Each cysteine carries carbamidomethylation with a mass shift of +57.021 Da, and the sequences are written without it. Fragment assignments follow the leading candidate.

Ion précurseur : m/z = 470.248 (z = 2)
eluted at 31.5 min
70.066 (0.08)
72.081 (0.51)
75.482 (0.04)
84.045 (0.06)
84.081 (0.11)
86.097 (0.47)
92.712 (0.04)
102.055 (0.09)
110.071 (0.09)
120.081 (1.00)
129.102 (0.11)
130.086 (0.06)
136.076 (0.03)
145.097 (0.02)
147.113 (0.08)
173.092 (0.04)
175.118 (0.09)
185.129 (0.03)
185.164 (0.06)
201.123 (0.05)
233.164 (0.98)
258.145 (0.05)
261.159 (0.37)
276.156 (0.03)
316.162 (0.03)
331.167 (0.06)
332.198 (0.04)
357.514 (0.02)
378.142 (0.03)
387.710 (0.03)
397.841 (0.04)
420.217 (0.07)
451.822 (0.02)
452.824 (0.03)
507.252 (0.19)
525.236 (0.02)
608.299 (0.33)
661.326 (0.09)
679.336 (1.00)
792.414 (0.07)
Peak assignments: imm(L/I) 86.10 | imm(F) 120.08 | int(AT-CO) 145.10 | int(AT) 173.09 | y1 175.12 | int(LA) 185.13 | a2 233.16 | b2 261.16 | y3-NH3 316.16 | y7-H2O 2+ 331.17 | b3 332.20 | y8-H2O 2+ 387.71 | y4 420.22 | y5 507.25 | y6 608.30 | y7-H2O 661.33 | y7 679.34 | y8 792.41
Likeliest peptide: FLATSSTGR (very high, 99%)
PTMs: none
Chemical formula: C40H66N12O14
Calculated mass: 938.4821 Da
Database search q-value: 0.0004
Precursor neutral mass: 938.481 Da

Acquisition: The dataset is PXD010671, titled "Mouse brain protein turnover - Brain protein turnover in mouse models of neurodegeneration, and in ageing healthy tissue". Source species: Mus musculus. Experimental condition: medium: heavy lysine (13C6-lysine) diet. The proteins underwent trypsin digestion. Peptides were fragmented with HCD and the spectra were recorded on Q Exactive.